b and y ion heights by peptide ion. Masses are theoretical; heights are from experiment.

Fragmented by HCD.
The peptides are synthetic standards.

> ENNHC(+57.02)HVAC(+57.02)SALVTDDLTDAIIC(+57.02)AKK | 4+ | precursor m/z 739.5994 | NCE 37
147.113 → 10 y1; 244.093 → 3 b2; 275.208 → 16 y2; 346.245 → 18 y3; 358.136 → 2 b3; 396.646 → 17 b6++
446.180 → 14 b7++; 459.758 → 3 y8++; 481.698 → 25 b8++; 495.195 → 7 b4; 506.276 → 58 y4; 531.901 → 2 b14+++
561.714 → 26 b9++; 605.230 → 34 b10++; 619.360 → 63 y5; 624.337 → 2 y11++; 640.748 → 100 b11++; 655.225 → 7 b5
697.290 → 64 b12++; 732.444 → 28 y6; 746.825 → 15 b13++; 781.908 → 2 y14++; 792.284 → 25 b6; 797.348 → 4 b14++
803.481 → 29 y7; 838.450 → 2 y15++; 854.862 → 3 b15++; 891.353 → 20 b7; 912.375 → 13 b16++; 918.508 → 41 y8
962.390 → 16 b8; 1019.555 → 35 y9; 1122.420 → 4 b9; 1132.639 → 6 y10; 1247.666 → 4 y11; 1280.490 → 7 b11
1362.693 → 3 y12; 1393.574 → 7 b12; 1463.741 → 5 y13; 1492.642 → 3 b13

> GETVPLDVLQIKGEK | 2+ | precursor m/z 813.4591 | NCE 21
147.113 → 1 y1; 187.071 → 2 b2; 288.119 → 23 b3; 333.177 → 5 y3; 387.187 → 23 b4; 461.272 → 3 y4
574.356 → 1 y5; 597.324 → 1 b6; 620.369 → 100 y11++; 669.903 → 11 y12++; 702.414 → 4 y6; 712.351 → 4 b7
720.427 → 15 y13++; 811.420 → 1 b8; 815.499 → 6 y7; 914.567 → 10 y8; 1029.594 → 5 y9; 1052.562 → 1 b10
1142.678 → 3 y10; 1165.646 → 2 b11; 1239.731 → 99 y11

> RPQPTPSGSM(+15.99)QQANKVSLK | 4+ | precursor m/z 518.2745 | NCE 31
147.113 → 24 y1; 191.614 → 5 b3++; 240.140 → 28 b4++; 260.197 → 7 y2; 290.664 → 31 b5++; 339.190 → 6 b6++
347.229 → 15 y3; 382.220 → 23 b3; 382.706 → 4 b7++; 446.297 → 8 y4; 497.593 → 100 y14+++; 575.290 → 4 b16+++
580.320 → 89 b5; 581.816 → 5 y10++; 604.300 → 4 b17+++; 625.332 → 10 y11++; 641.995 → 5 b18+++; 653.843 → 33 y12++
656.309 → 11 b12++; 697.359 → 60 y13++; 745.885 → 100 y14++; 759.472 → 12 y7; 887.531 → 5 y8

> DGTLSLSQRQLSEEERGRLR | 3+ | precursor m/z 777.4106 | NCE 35
173.056 → 13 b2; 175.119 → 86 y1; 251.166 → 5 y4++; 274.103 → 100 b3; 288.203 → 17 y2; 329.217 → 43 y5++
387.187 → 8 b4; 393.738 → 85 y6++; 458.260 → 38 y7++; 474.219 → 8 b5; 501.326 → 12 y4; 522.781 → 4 y8++
566.297 → 6 y9++; 587.304 → 3 b6; 600.323 → 3 b11++; 622.839 → 8 y10++; 686.868 → 8 y11++; 872.464 → 10 y14++
1022.014 → 6 b18++; 1078.556 → 7 b19++; 1079.588 → 19 y18++

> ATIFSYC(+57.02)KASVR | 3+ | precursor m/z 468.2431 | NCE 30
173.092 → 15 b2; 175.119 → 8 y1; 274.187 → 1 y2; 280.679 → 1 y5++; 360.695 → 10 y6++; 361.219 → 6 y3
432.257 → 19 y4; 442.226 → 22 y7++; 485.742 → 53 y8++; 486.236 → 25 b8++; 559.277 → 100 y9++; 560.352 → 16 y5
615.819 → 35 y10++; 666.342 → 8 y11++; 720.382 → 23 y6; 883.445 → 13 y7; 970.477 → 26 y8; 971.466 → 10 b8
1117.546 → 6 y9

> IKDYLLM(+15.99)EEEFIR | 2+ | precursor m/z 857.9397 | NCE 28
175.119 → 38 y1; 242.186 → 44 b2; 288.203 → 9 y2; 357.213 → 43 b3; 520.277 → 32 b4; 564.314 → 15 y4
633.361 → 42 b5; 693.357 → 25 y5; 746.445 → 31 b6; 801.398 → 85 y12++; 822.399 → 37 y6; 893.480 → 3 b7
969.435 → 73 y7; 1082.519 → 100 y8; 1151.565 → 4 b9; 1195.603 → 43 y9; 1280.608 → 4 b10; 1358.666 → 36 y10
1473.693 → 69 y11; 1540.760 → 4 b12

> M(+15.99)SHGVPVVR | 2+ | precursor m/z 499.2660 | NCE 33
175.119 → 21 y1; 235.075 → 4 b2; 274.187 → 3 y2; 313.142 → 1 b6++; 372.134 → 7 b3; 382.232 → 88 y7++
425.748 → 13 y8++; 429.155 → 8 b4; 470.309 → 69 y4; 528.224 → 12 b5; 569.377 → 17 y5; 626.398 → 100 y6
724.345 → 5 b7; 763.457 → 21 y7; 823.413 → 1 b8; 850.489 → 8 y8

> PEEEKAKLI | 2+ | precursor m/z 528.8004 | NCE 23
132.102 → 6 y1; 227.103 → 24 b2; 245.186 → 16 y2; 356.145 → 7 b3; 406.711 → 14 b7++; 444.318 → 5 y4
463.253 → 100 b8++; 480.274 → 7 y8++; 485.188 → 6 b4; 613.283 → 6 b5; 684.320 → 5 b6; 701.456 → 11 y6
812.415 → 18 b7; 830.498 → 30 y7; 959.541 → 9 y8

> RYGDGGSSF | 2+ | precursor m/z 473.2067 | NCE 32
166.086 → 100 y1; 253.118 → 33 y2; 275.124 → 1 b5++; 303.635 → 1 b6++; 320.172 → 3 b2; 347.151 → 2 b7++
377.193 → 1 b3; 492.220 → 31 b4; 549.242 → 15 b5; 606.263 → 47 b6; 693.295 → 49 b7; 780.327 → 49 b8

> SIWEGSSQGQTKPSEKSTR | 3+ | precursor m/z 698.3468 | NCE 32
175.119 → 11 y1; 201.123 → 12 b2; 276.167 → 3 y2; 363.199 → 5 y3; 387.203 → 8 b3; 491.294 → 4 y4
516.245 → 6 b4; 609.826 → 10 y11++; 673.855 → 6 y12++; 717.371 → 10 y13++; 760.887 → 12 y14++; 789.398 → 100 y15++
804.421 → 31 y7; 853.919 → 56 y16++; 946.958 → 71 y17++

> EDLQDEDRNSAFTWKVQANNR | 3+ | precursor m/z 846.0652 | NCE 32
175.119 → 7 y1; 245.077 → 21 b2; 289.162 → 2 y2; 351.188 → 1 y6++; 358.161 → 5 b3; 403.205 → 7 y3
415.236 → 18 y7++; 474.242 → 23 y4; 486.219 → 2 b4; 508.275 → 9 y8++; 558.234 → 1 b9++; 558.799 → 7 y9++
601.246 → 2 b5; 601.750 → 4 b10++; 602.300 → 54 y5; 632.333 → 3 y10++; 637.268 → 3 b11++; 667.852 → 1 y11++
701.369 → 100 y6; 710.802 → 1 b12++; 711.368 → 2 y12++; 761.326 → 3 b13++; 768.389 → 1 y13++; 829.464 → 49 y7
903.953 → 5 y15++; 918.413 → 1 b15++; 967.948 → 7 b16++; 968.475 → 13 y16++; 1001.417 → 2 b8; 1015.543 → 24 y8
1025.988 → 16 y17++; 1031.977 → 1 b17++; 1090.017 → 9 y18++; 1115.460 → 2 b9; 1116.591 → 15 y9; 1124.517 → 1 b19++
1146.559 → 5 y19++; 1181.538 → 1 b20++; 1202.492 → 3 b10; 1204.073 → 1 y20++; 1263.659 → 5 y10; 1273.529 → 13 b11
1334.696 → 2 y11; 1420.598 → 9 b12; 1521.645 → 10 b13; 1707.724 → 5 b14

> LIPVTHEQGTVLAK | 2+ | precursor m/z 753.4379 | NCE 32
147.113 → 7 y1; 218.150 → 8 y2; 227.175 → 4 b2; 324.228 → 1 b3; 331.234 → 6 y3; 430.302 → 1 y4
491.769 → 8 y9++; 542.293 → 22 y10++; 588.372 → 3 y6; 591.828 → 4 y11++; 640.354 → 100 y12++; 696.896 → 3 y13++
716.430 → 5 y7; 790.446 → 1 b7; 845.473 → 9 y8; 1076.573 → 1 b10; 1083.579 → 12 y10; 1175.642 → 1 b11
1182.648 → 3 y11; 1279.700 → 18 y12; 1288.726 → 1 b12